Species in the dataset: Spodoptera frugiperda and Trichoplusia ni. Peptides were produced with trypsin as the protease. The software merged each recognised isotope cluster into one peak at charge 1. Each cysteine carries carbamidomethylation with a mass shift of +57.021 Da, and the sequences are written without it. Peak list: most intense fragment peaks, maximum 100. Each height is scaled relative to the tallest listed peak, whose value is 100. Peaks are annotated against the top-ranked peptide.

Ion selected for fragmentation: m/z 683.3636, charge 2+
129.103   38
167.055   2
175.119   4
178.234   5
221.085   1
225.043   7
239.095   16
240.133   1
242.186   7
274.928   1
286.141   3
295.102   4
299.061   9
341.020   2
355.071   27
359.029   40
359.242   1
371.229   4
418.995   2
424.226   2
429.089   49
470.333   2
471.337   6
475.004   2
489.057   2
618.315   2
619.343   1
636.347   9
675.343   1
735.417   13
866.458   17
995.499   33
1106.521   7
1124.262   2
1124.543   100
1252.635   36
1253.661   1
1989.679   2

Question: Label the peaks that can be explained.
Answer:
ion	m/z
y1 +R	175.119
y3 +AL	359.242
y5 +NY	636.347
y6 +V	735.417
y7 +M	866.458
y8 +E	995.499
y9 +E	1124.543
y10 +K	1252.635
b2 +IK	242.186
b3 +E	371.229
y10-NH3^2	618.315

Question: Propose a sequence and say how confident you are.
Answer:
1. IKEEMVNYALR | 0.99

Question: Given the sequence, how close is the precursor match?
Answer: Theory gives m/z 683.3634; the error is then +0.3 ppm.

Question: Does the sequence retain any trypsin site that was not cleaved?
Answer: 1, located after K2.

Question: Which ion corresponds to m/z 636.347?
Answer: m/z 636.347 is identified as y5, representing the last 5 residues (NYALR), charge 1+.